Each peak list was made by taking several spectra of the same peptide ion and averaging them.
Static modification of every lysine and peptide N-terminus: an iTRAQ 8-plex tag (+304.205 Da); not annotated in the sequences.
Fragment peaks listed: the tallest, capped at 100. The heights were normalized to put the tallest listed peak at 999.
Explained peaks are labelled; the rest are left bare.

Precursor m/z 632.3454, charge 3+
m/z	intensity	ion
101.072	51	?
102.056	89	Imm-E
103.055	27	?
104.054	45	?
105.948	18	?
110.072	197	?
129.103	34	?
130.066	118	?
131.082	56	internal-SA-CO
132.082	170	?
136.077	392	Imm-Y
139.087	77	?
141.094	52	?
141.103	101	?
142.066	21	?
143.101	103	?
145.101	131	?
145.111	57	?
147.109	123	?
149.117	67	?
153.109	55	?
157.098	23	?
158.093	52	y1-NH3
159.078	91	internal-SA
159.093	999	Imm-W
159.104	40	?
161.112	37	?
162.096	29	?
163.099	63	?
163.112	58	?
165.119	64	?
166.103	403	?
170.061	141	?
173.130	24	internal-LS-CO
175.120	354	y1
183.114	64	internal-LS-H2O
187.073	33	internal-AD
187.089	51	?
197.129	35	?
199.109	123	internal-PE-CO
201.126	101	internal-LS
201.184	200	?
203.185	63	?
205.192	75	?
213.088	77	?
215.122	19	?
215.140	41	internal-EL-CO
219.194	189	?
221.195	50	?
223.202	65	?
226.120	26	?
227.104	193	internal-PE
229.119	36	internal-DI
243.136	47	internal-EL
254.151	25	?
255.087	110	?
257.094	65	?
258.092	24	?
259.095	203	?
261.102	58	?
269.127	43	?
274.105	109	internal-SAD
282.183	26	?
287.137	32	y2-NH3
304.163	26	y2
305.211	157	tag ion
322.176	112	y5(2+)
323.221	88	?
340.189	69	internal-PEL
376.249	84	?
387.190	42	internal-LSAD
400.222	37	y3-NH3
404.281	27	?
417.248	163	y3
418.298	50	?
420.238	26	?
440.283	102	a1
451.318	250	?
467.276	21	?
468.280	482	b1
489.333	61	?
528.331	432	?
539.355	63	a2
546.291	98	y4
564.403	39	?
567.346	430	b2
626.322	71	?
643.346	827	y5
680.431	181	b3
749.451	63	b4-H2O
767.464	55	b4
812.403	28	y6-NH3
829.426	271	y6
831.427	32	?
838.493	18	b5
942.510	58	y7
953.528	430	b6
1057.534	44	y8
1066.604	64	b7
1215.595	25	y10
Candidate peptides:
#1 YVLSADIWPELER: high
PTMs: only the fixed ones | Chemical formula: C81[13C]7H135N20[15N]O25 | Calculated monoisotopic mass: 1894.0143 Da | Backbone bonds with an ion: 12 of 12 | Source protein: UTP--glucose-1-phosphate uridylyltransferase (galF, P0AAB6)

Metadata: Sample: Escherichia coli. Method used for fragmentation: HCD.